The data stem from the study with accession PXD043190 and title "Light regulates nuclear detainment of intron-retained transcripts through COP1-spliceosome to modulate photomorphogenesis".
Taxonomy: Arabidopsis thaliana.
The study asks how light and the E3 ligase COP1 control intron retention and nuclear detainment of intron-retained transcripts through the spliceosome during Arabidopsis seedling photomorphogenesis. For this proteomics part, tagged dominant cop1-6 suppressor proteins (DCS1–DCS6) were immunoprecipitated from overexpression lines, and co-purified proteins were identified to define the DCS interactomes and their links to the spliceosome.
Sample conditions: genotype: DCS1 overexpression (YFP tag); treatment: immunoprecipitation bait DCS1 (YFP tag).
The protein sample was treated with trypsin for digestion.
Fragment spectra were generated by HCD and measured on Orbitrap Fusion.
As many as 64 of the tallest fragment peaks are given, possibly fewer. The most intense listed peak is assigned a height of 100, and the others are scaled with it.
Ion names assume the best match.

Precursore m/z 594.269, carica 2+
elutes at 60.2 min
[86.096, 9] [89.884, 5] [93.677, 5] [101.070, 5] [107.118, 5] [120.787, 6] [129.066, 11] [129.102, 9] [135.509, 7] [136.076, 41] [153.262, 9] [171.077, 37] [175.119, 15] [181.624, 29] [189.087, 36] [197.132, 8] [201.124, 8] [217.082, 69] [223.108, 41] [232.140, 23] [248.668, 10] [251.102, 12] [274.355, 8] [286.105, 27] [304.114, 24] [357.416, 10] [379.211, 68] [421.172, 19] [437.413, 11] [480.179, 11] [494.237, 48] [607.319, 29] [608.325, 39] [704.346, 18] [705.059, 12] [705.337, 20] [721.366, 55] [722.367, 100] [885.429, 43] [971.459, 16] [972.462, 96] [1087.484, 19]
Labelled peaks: 217.08 [b2] | 379.21 [y3] | 721.37 [y6] | 494.24 [y4] | 136.08 [immonium Y] | 223.11 [internal SY-CO] | 189.09 [a2] | 607.32 [y5] | 286.11 [b3-H2O] | 304.11 [b3] | 232.14 [y2] | 704.35 [y6-NH3] | 971.46 [y8] | 175.12 [y1] | 251.10 [internal SY] | 86.10 [immonium L/I]
Proposed sequence: TDSYNLDFGR
Confidence: very high, 99%
Modified residues: none
Molecular formula: C51H74N14O19
Monoisotopic mass: 1186.5255 Da
Cleavages seen: 8 of 9
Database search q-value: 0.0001
Residues the ladder does not order: T1-D2